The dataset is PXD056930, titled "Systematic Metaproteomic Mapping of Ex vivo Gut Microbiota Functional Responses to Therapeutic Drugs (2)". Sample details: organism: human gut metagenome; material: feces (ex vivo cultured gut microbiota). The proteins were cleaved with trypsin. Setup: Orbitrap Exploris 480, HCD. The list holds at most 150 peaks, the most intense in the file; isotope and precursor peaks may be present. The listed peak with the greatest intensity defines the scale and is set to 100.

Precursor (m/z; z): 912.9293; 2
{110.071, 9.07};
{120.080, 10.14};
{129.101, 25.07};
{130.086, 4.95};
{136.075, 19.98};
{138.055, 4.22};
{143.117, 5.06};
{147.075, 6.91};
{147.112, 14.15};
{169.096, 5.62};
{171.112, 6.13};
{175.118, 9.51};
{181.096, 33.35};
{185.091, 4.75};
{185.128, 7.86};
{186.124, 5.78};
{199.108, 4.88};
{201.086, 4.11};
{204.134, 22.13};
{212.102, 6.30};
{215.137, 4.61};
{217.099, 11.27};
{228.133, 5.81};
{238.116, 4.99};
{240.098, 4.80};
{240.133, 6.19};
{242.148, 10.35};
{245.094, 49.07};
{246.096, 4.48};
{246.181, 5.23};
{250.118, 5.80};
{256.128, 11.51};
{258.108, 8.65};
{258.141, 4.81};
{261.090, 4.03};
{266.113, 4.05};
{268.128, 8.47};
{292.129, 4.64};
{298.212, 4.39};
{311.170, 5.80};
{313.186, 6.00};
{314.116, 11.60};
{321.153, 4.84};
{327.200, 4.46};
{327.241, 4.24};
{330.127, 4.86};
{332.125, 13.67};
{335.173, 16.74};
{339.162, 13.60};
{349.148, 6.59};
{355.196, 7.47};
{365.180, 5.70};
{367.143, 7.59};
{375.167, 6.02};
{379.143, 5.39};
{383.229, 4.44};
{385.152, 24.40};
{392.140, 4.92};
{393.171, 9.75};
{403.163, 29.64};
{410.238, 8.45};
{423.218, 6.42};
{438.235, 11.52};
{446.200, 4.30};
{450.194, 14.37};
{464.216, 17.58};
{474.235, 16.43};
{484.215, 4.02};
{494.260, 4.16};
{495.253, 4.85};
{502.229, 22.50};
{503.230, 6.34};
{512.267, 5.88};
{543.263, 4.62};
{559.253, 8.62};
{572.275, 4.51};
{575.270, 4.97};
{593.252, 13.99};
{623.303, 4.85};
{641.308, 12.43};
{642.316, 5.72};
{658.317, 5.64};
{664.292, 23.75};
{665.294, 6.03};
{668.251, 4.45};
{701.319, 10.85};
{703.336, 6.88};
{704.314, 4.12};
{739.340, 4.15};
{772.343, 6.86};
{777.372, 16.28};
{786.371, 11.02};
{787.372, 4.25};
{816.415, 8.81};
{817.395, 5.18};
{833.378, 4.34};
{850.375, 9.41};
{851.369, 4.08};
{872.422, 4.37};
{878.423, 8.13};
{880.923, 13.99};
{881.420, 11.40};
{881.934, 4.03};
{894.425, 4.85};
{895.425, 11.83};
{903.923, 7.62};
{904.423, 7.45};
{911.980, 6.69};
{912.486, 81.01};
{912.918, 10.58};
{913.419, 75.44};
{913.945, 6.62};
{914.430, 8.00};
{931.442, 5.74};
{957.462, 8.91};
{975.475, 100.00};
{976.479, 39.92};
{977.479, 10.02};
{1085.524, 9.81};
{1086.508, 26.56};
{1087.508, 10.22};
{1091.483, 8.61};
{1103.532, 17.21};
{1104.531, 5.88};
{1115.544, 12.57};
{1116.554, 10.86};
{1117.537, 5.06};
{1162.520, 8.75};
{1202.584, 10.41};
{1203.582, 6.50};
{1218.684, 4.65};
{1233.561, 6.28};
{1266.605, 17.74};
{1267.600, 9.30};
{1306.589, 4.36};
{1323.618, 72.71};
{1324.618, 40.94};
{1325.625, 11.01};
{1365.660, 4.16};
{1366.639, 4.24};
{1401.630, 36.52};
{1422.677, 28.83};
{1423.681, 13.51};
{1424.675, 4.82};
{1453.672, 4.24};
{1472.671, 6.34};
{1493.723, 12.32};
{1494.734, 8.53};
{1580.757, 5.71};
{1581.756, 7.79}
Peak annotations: 147.112 (y1+ +K), 204.134 (y2+ +G), 335.173 (y3+ +M), 464.216 (y4+ +E), 593.252 (y5+ +E), 664.292 (y6+ +A), 777.372 (y7+ +L), 878.423 (y8+ +T), 975.475 (y9+ +P), 1103.532 (y10+ +Q), 1266.605 (y11+ +Y), 1323.618 (y12+ +G), 1422.677 (y13+ +V), 1493.723 (y14+ +A), 1580.757 (y15+ +S), 245.094 (b2+ +M(+15.99)P), 332.125 (b3+ +S), 403.163 (b4+ +A), 502.229 (b5+ +V), 559.253 (b6+ +G), 850.375 (b8+ +YQ), 129.101 (y1-H2O+), 130.086 (y1-NH3+), 186.124 (y2-H2O+), 446.200 (y4-H2O+), 957.462 (y9-H2O+), 1085.524 (y10-H2O+), 1086.508 (y10-NH3+), 543.263 (y10-H2O++), 1306.589 (y12-NH3+), 703.336 (y13-NH3++), 181.096 (b2-CH4SO+), 268.128 (b3-CH4SO+), 314.116 (b3-H2O+), 339.162 (b4-CH4SO+), 385.152 (b4-H2O+), 438.235 (b5-CH4SO+), 484.215 (b5-H2O+), 495.253 (b6-CH4SO+), 658.317 (b7-CH4SO+), 786.371 (b8-CH4SO+), 1472.671 (b14-H2O+), 217.099 (a2+), 375.167 (a4+), 474.235 (a5+), 880.923 (prec-CH4SO++), 903.923 (prec-H2O++), 912.918 (prec++), 143.117 (internal AV-CO), 171.112 (internal AV), 185.091 (internal PS), 185.128 (internal LA), 199.108 (internal PT), 201.086 (internal AE), 215.137 (internal TL), 228.133 (internal AVG), 238.116 (internal PSA-H2O), 240.133 (internal SAV-H2O), 256.128 (internal PSA), 258.141 (internal SAV), 261.090 (internal EM), 292.129 (internal YQ), 330.127 (internal AEE), 349.148 (internal GYQ), 355.196 (internal PSAV), 383.229 (internal PTLA), 512.267 (internal PTLAE), 641.308 (internal PTLAEE), 136.075 (Imm-Y), 246.096 (b2+ iso1), 503.230 (b5+ iso1), 642.316 (internal PTLAEE iso1), 665.294 (y6+ iso1), 787.372 (b8-CH4SO+ iso1), 881.420 (prec-CH4SO++ iso1), 904.423 (prec-H2O++ iso1), 976.479 (y9+ iso1), 977.479 (y9+ iso2), 1087.508 (y10-NH3+ iso1), 1104.531 (y10+ iso1), 1267.600 (y11+ iso1), 1324.618 (y12+ iso1), 1325.625 (y12+ iso2), 1423.681 (y13+ iso1), 1424.675 (y13+ iso2), 1494.734 (y14+ iso1), 1581.756 (y15+ iso1)
Plausible peptides:
1. M(+15.99)PSAVGYQPTLAEEMGK (confidence 99%)
Modifications: oxidation on M1
Molecular formula: C78H125N19O27S2
Calculated mass: 1823.8434 Da
Precursor mass error: +0.4 ppm
Intensity explained: 67%
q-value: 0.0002
Neutral mass: 1823.844 Da
Order not fixed by the main ion series: M1-P2